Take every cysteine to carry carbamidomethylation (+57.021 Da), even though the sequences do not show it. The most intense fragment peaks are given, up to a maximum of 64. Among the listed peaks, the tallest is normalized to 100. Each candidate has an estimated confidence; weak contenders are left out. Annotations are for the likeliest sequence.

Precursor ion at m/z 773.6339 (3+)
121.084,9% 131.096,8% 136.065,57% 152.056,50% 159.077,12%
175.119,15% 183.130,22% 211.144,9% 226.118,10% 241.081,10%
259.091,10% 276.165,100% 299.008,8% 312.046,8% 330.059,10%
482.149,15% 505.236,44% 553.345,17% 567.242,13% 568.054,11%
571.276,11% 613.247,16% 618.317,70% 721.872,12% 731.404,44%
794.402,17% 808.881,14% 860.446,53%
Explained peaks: y1 at 175.12, b2-H2O at 241.08, b2 at 259.09, y2 at 276.17, y4 at 505.24, b6-H3PO4 at 613.25, y5 at 618.32, y6 at 731.40, y7 at 860.45
Hits:
1. EEGS(+79.97)DIEDEDMEELLNDTR (90%)
Mods: phosphorylation on S4
Elemental formula: C88H140N23O46PS
Calculated mass: 2317.8781 Da
Intensity explained: 54%
Bonds covered: 7 of 18
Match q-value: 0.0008
From protein: ATP-dependent RNA helicase DDX55 (DDX55, Q8NHQ9)
Position in protein: 541-559
Species: Homo sapiens

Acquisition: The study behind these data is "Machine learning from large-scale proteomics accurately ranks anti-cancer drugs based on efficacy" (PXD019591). Sample source (organism): Homo sapiens. Conditions of this sample: material: cancer cell line. Cleaved with trypsin. Acquisition was done on Q Exactive Plus.